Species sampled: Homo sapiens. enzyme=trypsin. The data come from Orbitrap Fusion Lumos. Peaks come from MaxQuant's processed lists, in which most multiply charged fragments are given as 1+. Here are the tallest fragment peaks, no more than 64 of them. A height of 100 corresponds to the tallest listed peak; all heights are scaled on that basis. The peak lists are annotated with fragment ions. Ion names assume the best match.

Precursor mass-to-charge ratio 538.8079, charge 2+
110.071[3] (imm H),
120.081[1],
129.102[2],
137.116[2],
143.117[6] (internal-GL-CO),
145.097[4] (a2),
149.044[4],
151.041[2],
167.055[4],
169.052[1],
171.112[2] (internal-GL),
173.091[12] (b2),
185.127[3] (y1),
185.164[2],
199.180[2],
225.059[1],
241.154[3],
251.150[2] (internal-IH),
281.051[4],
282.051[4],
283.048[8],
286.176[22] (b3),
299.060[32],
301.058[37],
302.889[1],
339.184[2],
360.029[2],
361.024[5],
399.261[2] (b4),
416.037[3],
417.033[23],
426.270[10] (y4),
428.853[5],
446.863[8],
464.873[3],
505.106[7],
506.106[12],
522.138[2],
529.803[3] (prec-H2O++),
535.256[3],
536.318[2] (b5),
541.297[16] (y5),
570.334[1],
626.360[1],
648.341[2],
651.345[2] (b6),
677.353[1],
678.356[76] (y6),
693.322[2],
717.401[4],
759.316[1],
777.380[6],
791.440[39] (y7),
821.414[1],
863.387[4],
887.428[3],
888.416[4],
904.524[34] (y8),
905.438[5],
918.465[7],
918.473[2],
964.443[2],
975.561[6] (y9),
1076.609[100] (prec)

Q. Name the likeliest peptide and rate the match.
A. TALIHDGLAR[Label:13C(6)15N(4)]
Conf.: secure, 99%

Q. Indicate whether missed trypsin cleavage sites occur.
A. None.

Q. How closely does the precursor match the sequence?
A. Taking 538.8080 as the calculated m/z, the error equals -0.1 ppm.

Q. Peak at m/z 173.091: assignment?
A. Peak at m/z 173.091, assigned b2: the first 2 residues (TA), charge 1+.